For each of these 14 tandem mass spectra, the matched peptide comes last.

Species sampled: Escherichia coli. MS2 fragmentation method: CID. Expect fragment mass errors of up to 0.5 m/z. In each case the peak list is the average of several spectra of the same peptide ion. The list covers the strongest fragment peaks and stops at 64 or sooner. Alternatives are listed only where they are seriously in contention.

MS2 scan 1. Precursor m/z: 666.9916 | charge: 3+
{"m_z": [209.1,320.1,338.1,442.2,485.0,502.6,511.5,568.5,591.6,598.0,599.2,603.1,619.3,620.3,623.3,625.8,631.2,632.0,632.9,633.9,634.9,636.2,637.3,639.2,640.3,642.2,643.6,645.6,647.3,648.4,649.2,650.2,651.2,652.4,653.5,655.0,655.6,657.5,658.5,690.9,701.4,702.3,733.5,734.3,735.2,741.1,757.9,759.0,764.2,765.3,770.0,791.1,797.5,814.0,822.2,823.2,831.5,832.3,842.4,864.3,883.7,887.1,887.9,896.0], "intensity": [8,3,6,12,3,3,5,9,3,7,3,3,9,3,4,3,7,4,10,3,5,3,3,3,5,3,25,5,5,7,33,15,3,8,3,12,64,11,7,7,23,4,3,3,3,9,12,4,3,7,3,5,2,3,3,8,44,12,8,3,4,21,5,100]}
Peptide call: AHEFLHEMNRDVFTPR
Assignment confidence: confident
Fragment matches: b2 = 209.1, b3-H2O = 320.1, b3 = 338.1, y9++ = 568.5, y5 = 619.3, y5 iso1 = 620.3, y10++ = 632.9, y15+++ = 643.6, y11++ = 701.4, y6 = 734.3, y12++ = 757.9, y13++ = 831.5, y14-H2O++ = 887.1, y14++ = 896.0

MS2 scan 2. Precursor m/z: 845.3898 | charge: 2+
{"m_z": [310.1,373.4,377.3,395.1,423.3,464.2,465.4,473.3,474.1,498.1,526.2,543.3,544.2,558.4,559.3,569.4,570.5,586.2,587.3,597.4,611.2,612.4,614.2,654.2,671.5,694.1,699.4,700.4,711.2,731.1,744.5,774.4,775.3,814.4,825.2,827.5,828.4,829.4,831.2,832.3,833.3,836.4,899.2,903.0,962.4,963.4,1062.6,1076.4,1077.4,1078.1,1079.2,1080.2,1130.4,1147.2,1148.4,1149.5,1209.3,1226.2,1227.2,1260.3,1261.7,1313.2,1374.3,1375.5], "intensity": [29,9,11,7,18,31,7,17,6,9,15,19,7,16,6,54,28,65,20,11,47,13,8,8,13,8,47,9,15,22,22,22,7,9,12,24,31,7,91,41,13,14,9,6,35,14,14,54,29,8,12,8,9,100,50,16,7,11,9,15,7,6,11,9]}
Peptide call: AMLNIANMGYFSSDR
Assignment confidence: confident
Fragment matches: y3 = 377.3, y4 = 464.2, y4 iso1 = 465.4, b5-NH3 = 526.2, b5 = 543.3, b5 iso1 = 544.2, b6-NH3 = 597.4, y5 = 611.2, b6 = 614.2, y13++ = 744.5, y6 = 774.4, y6 iso1 = 775.3, y7 = 831.2, y7 iso1 = 832.3, prec-H2O++ = 836.4, y8 = 962.4, y8 iso1 = 963.4, y9 = 1076.4, y9 iso1 = 1077.4, y10-NH3 = 1130.4

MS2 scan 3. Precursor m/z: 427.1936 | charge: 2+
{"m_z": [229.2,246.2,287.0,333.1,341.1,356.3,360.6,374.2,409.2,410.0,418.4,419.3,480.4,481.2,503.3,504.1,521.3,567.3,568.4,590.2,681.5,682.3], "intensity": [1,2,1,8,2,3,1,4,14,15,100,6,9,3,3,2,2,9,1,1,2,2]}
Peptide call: DGNSFSAR
Assignment confidence: confident
Fragment matches: y2 = 246.2, y3 = 333.1, y6++ = 341.1, b4-H2O = 356.3, b4 = 374.2, prec-H2O++ = 418.4, y4 = 480.4, y4 iso1 = 481.2, b5-H2O = 503.3, y5 = 567.3, y5 iso1 = 568.4

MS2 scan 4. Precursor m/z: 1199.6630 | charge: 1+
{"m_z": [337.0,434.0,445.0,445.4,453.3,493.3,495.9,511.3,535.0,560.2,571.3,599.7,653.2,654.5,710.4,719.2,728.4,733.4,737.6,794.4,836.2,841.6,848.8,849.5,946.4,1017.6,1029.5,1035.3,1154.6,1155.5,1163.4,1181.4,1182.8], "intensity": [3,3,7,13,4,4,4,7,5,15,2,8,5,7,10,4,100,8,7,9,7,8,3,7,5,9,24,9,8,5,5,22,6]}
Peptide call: AVSTLPADVQAK
Assignment confidence: probable
Fragment matches: y4 = 445.4, y5 = 560.2, y7-H2O = 710.4, y7 = 728.4, y8 = 841.6, y10 = 1029.5, b11-H2O = 1035.3

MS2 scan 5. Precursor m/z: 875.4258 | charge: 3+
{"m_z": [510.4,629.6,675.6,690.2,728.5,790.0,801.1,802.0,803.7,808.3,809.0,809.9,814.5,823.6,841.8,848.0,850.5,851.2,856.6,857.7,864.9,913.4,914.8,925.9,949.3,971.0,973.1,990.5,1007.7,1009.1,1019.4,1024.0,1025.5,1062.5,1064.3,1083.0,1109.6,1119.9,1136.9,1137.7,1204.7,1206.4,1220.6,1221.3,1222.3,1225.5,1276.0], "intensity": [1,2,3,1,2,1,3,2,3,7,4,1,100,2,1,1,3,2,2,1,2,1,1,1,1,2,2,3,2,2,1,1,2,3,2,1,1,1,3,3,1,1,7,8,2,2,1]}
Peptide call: ALPAGSLAMIVGGHSQDPVC[+57.0215]MAAENK
Assignment confidence: probable
Fragment matches: y12++ = 675.6, y15++ = 801.1, b17++ = 803.7, y24+++ = 814.5, y16++ = 850.5, y22++ = 1136.9, y24++ = 1220.6

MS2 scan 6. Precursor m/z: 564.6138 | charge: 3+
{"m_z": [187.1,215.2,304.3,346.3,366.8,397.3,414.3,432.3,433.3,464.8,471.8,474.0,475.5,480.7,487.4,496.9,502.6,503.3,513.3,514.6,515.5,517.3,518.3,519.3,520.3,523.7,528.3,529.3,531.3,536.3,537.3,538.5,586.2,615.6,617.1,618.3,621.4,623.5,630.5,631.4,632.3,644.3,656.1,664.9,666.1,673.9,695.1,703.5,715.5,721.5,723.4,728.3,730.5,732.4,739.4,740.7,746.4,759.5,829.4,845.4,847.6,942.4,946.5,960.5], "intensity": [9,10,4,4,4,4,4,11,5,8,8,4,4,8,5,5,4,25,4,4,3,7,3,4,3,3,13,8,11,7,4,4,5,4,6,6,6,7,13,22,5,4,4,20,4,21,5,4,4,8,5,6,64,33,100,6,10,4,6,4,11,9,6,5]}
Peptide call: DVMSLAETLTQAQER
Assignment confidence: confident
Fragment matches: a2 = 187.1, b2 = 215.2, y2 = 304.3, b3 = 346.3, y3 = 432.3, y8++ = 474.0, y4 = 503.3, b5-H2O = 528.3, b10++ = 531.3, y9++ = 538.5, y11++ = 630.5, y5 = 631.4, y5 iso1 = 632.3, y12-H2O++ = 664.9, y12++ = 673.9, y13-H2O++ = 730.5, y6 = 732.4, y13++ = 739.4, b7 = 746.4, b8-H2O = 829.4, b8 = 847.6, y8 = 946.5, b9 = 960.5

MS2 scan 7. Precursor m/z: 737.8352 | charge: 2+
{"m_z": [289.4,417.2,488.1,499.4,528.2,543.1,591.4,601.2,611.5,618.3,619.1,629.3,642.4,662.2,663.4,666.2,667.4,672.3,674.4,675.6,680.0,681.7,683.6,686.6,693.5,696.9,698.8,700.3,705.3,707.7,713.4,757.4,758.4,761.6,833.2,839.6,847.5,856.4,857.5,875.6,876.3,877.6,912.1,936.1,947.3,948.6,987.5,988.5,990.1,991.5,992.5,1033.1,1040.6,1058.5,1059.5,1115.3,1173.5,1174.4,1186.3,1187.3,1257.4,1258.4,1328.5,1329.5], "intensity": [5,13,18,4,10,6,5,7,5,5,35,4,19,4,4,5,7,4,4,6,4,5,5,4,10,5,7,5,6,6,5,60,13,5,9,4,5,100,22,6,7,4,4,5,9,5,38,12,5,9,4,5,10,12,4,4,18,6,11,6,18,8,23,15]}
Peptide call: DWDAMVDNPAAAAK
Assignment confidence: confident
Fragment matches: b3 = 417.2, b4 = 488.1, y6 = 528.2, b5-H2O = 601.2, b5 = 619.1, y7 = 642.4, b6-H2O = 700.3, y8 = 757.4, y8 iso1 = 758.4, b7 = 833.2, y9 = 856.4, y9 iso1 = 857.5, b8 = 947.3, y10 = 987.5, y10 iso1 = 988.5, y11-H2O = 1040.6, y11 = 1058.5, y11 iso1 = 1059.5, b10 = 1115.3, y12 = 1173.5, y12 iso1 = 1174.4, b11 = 1186.3, b11 iso1 = 1187.3, b12 = 1257.4, b12 iso1 = 1258.4, b13 = 1328.5, b13 iso1 = 1329.5

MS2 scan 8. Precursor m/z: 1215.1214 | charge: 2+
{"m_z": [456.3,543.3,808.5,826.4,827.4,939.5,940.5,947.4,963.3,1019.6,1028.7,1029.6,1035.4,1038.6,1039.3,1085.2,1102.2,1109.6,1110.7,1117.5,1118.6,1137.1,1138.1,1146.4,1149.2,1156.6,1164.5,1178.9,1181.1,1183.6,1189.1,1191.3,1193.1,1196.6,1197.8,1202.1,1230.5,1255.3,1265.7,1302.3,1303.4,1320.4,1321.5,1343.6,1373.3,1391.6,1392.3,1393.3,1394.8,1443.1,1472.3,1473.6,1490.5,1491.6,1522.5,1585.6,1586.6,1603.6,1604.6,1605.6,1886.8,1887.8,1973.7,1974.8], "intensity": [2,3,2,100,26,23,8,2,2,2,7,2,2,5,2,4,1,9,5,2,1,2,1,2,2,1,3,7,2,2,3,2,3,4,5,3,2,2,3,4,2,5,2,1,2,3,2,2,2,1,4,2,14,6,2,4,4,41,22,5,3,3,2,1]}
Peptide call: EMLPLC[+57.0215]YQEGVAVIPWSPLAR
Assignment confidence: confident
Fragment matches: y4 = 456.3, y5 = 543.3, y7 = 826.4, y7 iso1 = 827.4, y8 = 939.5, y8 iso1 = 940.5, y18++ = 1028.7, b8 = 1035.4, y9 = 1038.6, y19++ = 1085.2, y10 = 1109.6, y10 iso1 = 1110.7, b9-H2O = 1146.4, b9 = 1164.5, y12 = 1265.7, b11 = 1320.4, b11 iso1 = 1321.5, b12 = 1391.6, y13 = 1394.8, b13-NH3 = 1473.6, b13 = 1490.5, b13 iso1 = 1491.6, b14-H2O = 1585.6, b14-H2O iso1 = 1586.6, b14 = 1603.6, b14 iso1 = 1604.6, b16 = 1886.8, b16 iso1 = 1887.8

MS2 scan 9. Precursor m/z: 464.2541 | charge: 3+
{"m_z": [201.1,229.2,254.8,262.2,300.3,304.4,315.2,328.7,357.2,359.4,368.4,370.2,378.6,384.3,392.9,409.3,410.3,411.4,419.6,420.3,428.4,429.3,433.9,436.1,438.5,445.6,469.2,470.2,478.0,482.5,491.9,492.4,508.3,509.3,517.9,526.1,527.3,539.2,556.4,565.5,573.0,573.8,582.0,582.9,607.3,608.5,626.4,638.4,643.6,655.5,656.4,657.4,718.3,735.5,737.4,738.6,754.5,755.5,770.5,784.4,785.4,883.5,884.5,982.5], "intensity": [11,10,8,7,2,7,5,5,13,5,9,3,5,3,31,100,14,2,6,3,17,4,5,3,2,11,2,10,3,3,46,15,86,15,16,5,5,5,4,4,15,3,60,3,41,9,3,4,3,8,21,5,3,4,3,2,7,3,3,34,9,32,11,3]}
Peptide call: DIQLWQVVFSR
Assignment confidence: confident
Fragment matches: a2 = 201.1, b2 = 229.2, y4++ = 254.8, y2 = 262.2, y5++ = 304.4, b5++ = 328.7, b3 = 357.2, y6++ = 368.4, b6++ = 392.9, y3 = 409.3, y3 iso1 = 410.3, b4 = 470.2, b8++ = 491.9, y4 = 508.3, y4 iso1 = 509.3, y8++ = 517.9, b9++ = 565.5, y9-H2O++ = 573.0, y9++ = 582.0, y5 = 607.3, b5 = 656.4, b5 iso1 = 657.4, y6 = 735.5, b6 = 784.4, b6 iso1 = 785.4, b7 = 883.5, b7 iso1 = 884.5, b8 = 982.5

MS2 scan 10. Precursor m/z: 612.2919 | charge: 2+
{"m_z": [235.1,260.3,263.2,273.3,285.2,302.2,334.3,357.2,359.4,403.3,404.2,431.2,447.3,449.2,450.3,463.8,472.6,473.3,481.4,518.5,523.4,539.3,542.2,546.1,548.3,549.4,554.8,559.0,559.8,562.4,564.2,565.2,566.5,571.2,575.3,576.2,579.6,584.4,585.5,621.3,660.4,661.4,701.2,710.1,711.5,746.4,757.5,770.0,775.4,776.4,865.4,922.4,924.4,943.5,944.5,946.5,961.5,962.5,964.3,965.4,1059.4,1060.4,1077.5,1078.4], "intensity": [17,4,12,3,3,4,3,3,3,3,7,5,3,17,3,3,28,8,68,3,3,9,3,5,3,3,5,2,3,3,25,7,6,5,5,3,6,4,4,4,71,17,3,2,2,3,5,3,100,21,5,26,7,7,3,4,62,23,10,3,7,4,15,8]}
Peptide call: DFWDGPM[+15.9949]VIK
Assignment confidence: confident
Fragment matches: a2 = 235.1, y2 = 260.3, b2 = 263.2, y5++ = 302.2, y3 = 359.4, b3-H2O = 431.2, b3 = 449.2, b3 iso1 = 450.3, y8++ = 481.4, y9++ = 554.8, b4 = 564.2, b4 iso1 = 565.2, b5 = 621.3, y6 = 660.4, y6 iso1 = 661.4, y7-H2O = 757.5, y7 = 775.4, y7 iso1 = 776.4, b7 = 865.4, y8-H2O = 943.5, y8 = 961.5, y8 iso1 = 962.5, b8 = 964.3, b8 iso1 = 965.4, b9-H2O = 1059.4, b9-H2O iso1 = 1060.4, b9 = 1077.5, b9 iso1 = 1078.4

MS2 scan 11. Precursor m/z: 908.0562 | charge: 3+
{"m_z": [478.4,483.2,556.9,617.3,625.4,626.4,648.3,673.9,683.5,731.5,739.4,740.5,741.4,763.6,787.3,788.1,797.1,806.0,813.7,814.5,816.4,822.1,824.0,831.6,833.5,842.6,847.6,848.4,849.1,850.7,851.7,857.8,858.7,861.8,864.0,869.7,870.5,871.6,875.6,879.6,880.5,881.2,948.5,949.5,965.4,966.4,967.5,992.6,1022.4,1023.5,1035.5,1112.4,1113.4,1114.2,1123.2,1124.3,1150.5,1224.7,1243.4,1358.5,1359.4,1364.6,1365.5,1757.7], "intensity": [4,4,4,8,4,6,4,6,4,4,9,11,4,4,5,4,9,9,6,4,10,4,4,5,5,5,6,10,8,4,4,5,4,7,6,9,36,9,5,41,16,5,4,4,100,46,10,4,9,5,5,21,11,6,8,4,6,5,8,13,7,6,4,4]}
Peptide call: DPHGNIEC[+57.0215]VQTLDMM[+15.9949]PENFSDTR
Assignment confidence: confident
Fragment matches: y8++ = 483.2, y9++ = 556.9, y5 = 625.4, b11++ = 626.4, b12-H2O++ = 673.9, y6 = 739.4, b13++ = 740.5, b14-H2O++ = 797.1, b14++ = 806.0, y22+++ = 869.7, b15-H2O++ = 870.5, b15++ = 879.6, y8 = 965.4, y8 iso1 = 966.4, b17++ = 992.6, b9 = 1022.4, b9 iso1 = 1023.5, y9 = 1112.4, y9 iso1 = 1113.4, b19++ = 1123.2, b10 = 1150.5, y10 = 1243.4, y11 = 1358.5, y11 iso1 = 1359.4, b12 = 1364.6, b12 iso1 = 1365.5, b15 = 1757.7

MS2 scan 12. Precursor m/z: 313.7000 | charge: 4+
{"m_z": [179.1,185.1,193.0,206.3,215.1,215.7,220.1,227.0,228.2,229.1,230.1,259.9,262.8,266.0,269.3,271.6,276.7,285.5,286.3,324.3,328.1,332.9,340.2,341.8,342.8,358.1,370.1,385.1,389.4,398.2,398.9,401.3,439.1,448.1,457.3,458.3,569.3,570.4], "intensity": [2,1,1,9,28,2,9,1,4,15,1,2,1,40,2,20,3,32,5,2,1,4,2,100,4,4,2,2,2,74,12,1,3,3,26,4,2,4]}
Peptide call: GKATVILAHTIK
Assignment confidence: confident
Fragment matches: a3 or b5++ = 229.1, y7+++ = 266.0, b6++ or y5++ = 285.5, b4-H2O = 340.2, y6++ = 341.8, b4 = 358.1, y7++ = 398.2, y8++ = 448.1, b5 = 457.3, b5 iso1 = 458.3, b6 = 570.4

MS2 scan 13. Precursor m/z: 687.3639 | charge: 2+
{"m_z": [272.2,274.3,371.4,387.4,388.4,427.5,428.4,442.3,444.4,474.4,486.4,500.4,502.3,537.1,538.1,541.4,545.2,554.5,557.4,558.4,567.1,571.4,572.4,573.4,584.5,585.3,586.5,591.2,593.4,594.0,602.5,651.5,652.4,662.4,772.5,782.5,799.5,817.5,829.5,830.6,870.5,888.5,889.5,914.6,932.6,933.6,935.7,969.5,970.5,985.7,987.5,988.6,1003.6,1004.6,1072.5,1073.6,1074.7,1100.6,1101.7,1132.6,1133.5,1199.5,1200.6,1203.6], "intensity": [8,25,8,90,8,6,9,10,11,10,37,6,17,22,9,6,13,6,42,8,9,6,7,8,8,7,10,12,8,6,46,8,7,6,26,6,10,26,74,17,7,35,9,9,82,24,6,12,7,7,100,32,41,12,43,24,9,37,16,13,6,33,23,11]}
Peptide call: AVAEACGSQAVIVR
Assignment confidence: confident
Fragment matches: y2 = 274.3, y3 = 387.4, y3 iso1 = 388.4, b5 = 442.3, y4 = 486.4, y10++ = 502.3, b6 = 545.2, y5 = 557.4, y5 iso1 = 558.4, y11++ = 567.1, y12-H2O++ = 593.4, y12++ = 602.5, y7 = 772.5, b9 = 817.5, y8 = 829.5, y8 iso1 = 830.6, b10-H2O = 870.5, b10 = 888.5, b10 iso1 = 889.5, y9-H2O = 914.6, y9 = 932.6, y9 iso1 = 933.6, b11-H2O = 969.5, y10-H2O = 985.7, b11 = 987.5, b11 iso1 = 988.6, y10 = 1003.6, y10 iso1 = 1004.6, b12 = 1100.6, b12 iso1 = 1101.7, y11 = 1132.6, y11 iso1 = 1133.5, y12 = 1203.6

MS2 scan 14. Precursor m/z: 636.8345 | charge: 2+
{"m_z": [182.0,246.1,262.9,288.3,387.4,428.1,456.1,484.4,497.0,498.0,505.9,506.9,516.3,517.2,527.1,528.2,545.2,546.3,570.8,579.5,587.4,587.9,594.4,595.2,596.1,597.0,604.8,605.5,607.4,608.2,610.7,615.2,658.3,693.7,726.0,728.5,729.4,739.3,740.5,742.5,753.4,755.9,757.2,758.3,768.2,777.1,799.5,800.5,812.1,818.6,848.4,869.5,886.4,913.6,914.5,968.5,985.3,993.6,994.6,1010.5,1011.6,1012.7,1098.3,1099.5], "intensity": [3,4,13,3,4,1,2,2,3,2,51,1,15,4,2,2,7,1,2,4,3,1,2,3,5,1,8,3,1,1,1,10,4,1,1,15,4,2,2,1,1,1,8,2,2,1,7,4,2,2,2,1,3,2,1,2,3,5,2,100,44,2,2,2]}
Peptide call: DM[+15.9949]PNALVEVLR
Assignment confidence: confident
Fragment matches: b2 = 262.9, y2 = 288.3, y3 = 387.4, y9++ = 505.9, y4 = 516.3, b5-H2O = 527.1, b5 = 545.2, b5 iso1 = 546.3, y10++ = 579.5, y5 = 615.2, b6 = 658.3, y6 = 728.5, b7-NH3 = 740.5, b7 = 757.2, b7 iso1 = 758.3, y7 = 799.5, y7 iso1 = 800.5, b8 = 886.4, y8 = 913.6, y8 iso1 = 914.5, b9 = 985.3, y9-NH3 = 993.6, y9-NH3 iso1 = 994.6, y9 = 1010.5, y9 iso1 = 1011.6